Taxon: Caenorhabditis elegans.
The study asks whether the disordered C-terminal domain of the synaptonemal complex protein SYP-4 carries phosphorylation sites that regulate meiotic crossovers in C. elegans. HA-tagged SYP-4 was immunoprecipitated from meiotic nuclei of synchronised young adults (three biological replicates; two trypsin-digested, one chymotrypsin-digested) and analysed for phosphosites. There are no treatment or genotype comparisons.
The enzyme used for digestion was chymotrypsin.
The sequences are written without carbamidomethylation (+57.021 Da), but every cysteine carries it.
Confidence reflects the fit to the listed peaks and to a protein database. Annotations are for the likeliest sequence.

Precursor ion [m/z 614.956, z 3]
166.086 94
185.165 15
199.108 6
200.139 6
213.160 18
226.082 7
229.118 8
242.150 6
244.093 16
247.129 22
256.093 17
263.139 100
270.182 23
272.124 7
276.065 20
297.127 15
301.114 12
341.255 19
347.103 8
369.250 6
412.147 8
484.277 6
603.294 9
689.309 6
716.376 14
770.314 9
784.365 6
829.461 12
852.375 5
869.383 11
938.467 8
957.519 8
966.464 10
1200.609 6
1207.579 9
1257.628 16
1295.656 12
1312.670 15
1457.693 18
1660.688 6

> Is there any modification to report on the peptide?
None.

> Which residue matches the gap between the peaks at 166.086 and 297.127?
The gap is 131.041, which matches methionine (M), residue mass 131.040.

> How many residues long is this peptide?
It contains 16 residues.

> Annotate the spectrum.
166.086	y1
276.065	b2
297.127	y2
301.114	int. NEG
347.103	b3
603.294	b5
716.376	b6
829.461	b7
957.519	b8
1200.609	b10
1257.628	b11
1457.693	b13-H2O

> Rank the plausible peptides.
DCAKKIIQNEGMSAMF
Reliability: very strong

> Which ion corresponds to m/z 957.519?
m/z 957.519 corresponds to b8, i.e. the first 8 residues (DCAKKIIQ), charge 1+.

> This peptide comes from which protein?
ADP/ATP translocase (ant-1.1, O45865), residues 258 to 273.